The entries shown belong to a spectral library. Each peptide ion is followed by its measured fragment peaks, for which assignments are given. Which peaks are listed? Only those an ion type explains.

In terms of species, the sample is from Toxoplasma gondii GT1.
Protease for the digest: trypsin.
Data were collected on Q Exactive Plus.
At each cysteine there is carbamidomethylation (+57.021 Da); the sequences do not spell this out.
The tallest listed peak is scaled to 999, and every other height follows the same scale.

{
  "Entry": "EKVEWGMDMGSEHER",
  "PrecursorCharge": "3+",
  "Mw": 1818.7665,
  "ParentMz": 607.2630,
  "data": [[159.092, 469, "imm. W"], [175.119, 275, "y1"], [240.134, 620, "b2-H2O"], [258.145, 167, "b2"], [304.096, 170, "internal-GMD"], [339.202, 177, "b3-H2O"], [357.212, 279, "b3"], [357.662, 163, "y6++"], [423.185, 189, "y7++"], [441.221, 286, "y3"], [570.263, 177, "y4"], [574.723, 196, "y10++"], [617.252, 219, "b11-NH3++"], [657.294, 277, "y5"], [659.255, 167, "y11-NH3++"], [667.766, 257, "y11++"], [714.315, 999, "y6"], [845.353, 496, "y7"], [960.382, 390, "y8"], [975.426, 131, "b8"], [1091.425, 126, "y9"], [1148.440, 300, "y10"]]
}
Match confidence: secure, 99%

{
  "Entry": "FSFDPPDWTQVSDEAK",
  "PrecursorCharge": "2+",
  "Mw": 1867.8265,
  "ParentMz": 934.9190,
  "data": [[129.102, 38, "y1-H2O"], [147.112, 43, "y1"], [185.092, 60, "internal-DP-CO"], [207.112, 147, "a2"], [213.086, 35, "internal-DP"], [217.096, 59, "b2-H2O"], [218.150, 78, "y2"], [228.135, 35, "internal-QV"], [235.106, 222, "b2"], [263.102, 58, "internal-FD"], [310.138, 42, "internal-DPP"], [329.182, 38, "y3-H2O"], [350.133, 77, "internal-SFD"], [364.162, 76, "b3-H2O"], [497.202, 64, "b4"], [549.250, 155, "y5"], [638.294, 34, "y11++"], [638.801, 40, "y11++ 13C"], [686.822, 999, "y12++"], [877.427, 133, "y8"], [1063.492, 49, "y9"], [1178.531, 120, "y10"], [1275.574, 252, "y11"], [1372.631, 490, "y12"]]
}
Match confidence: secure, 99%